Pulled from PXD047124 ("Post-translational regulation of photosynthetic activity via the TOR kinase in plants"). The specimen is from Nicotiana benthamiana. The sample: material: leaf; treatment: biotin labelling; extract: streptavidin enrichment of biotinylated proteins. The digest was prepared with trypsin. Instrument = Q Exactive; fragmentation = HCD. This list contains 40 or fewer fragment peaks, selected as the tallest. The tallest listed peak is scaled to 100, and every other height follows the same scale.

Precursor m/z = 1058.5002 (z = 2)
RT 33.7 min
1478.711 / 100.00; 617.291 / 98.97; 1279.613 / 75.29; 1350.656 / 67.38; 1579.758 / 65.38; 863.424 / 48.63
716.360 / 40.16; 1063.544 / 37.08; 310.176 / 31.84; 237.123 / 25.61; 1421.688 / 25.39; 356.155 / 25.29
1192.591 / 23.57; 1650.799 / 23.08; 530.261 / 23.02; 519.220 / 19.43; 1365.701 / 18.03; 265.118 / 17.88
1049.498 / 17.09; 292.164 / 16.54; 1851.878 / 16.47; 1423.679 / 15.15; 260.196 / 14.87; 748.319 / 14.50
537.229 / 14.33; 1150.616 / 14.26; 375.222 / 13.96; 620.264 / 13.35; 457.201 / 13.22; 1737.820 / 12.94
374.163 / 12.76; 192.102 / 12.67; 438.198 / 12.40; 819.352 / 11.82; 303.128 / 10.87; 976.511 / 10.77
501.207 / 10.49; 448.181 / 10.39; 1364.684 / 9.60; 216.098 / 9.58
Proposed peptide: YTGGSATGAASESLFVSGYKY
Certainty: 0.99
Modifications: none
Elemental formula: C95H138N22O33
Monoisotopic mass: 2114.9797 Da
Mass error: +2.9 ppm
Explained intensity: 82%
Cleavages seen: 16 of 20
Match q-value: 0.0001
Neutral mass: 2114.986 Da
Fragment ions: internal-TGG (216.098), a2 (237.123), b2 (265.118), y2-18 (292.164), internal-TGGS (303.128), y2 (310.176), b5-18 (448.181), b6-18 (519.220), y4 (530.261), b6 (537.229), y5 (617.291), b7-18 (620.264), y6 (716.360), b9-18 (748.319), y7 (863.424), y8 (976.511), p-18^2+ (1049.498), y9 (1063.544), y10 (1192.591), y11 (1279.613), y12 (1350.656), y13 (1421.688), y14 (1478.711), y15 (1579.758), y16 (1650.799), y17 (1737.820), y19 (1851.878)